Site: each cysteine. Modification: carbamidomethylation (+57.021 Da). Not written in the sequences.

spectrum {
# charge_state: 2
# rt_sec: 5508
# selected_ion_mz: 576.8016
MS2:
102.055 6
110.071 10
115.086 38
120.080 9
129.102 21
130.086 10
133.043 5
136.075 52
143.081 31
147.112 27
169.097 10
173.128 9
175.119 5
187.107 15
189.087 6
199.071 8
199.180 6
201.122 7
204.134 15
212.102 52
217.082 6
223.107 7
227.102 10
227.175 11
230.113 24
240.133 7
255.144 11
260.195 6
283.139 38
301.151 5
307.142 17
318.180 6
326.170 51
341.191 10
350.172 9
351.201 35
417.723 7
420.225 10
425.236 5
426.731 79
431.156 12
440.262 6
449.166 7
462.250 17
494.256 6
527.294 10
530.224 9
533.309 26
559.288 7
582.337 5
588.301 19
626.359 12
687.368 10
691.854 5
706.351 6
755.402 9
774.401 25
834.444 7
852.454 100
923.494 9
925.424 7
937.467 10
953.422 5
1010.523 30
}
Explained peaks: 102.055 imm(E) | 110.071 imm(H) | 115.086 a1 | 129.102 y1-18 | 130.086 y1-17 | 143.081 b1 | 147.112 y1 | 169.097 AP internal | 187.107 VS internal | 212.102 b2-18 | 227.102 PE internal | 230.113 b2 | 255.144 y5-18^2 | 283.139 b3-18 | 301.151 b3 | 326.170 PEV internal | 341.191 y3 | 417.723 y8-18^2 | 426.731 y8^2 | 440.262 y4 | 462.250 y9^2 | 527.294 y5 | 626.359 y6 | 755.402 y7 | 834.444 y8-18 | 852.454 y8 | 923.494 y9 | 1010.523 y10
Top hit: (carb)-VSAPEVSVGHK
Reliability: high, 98%
Mods: carbamylation on the N-terminus
Formula: C49H81N15O17
Mass error: -4.2 ppm
Backbone bonds with an ion: 9 of 10
From protein: Neuroblast differentiation-associated protein AHNAK (AHNAK, Q09666)
Residues: 331-341
Neutral mass: 1151.589 Da

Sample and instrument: The sample was taken from Homo sapiens. Sample details: material: cell line; strain: 59M. The protease used was trypsin. The technique used to fragment the peptides was HCD.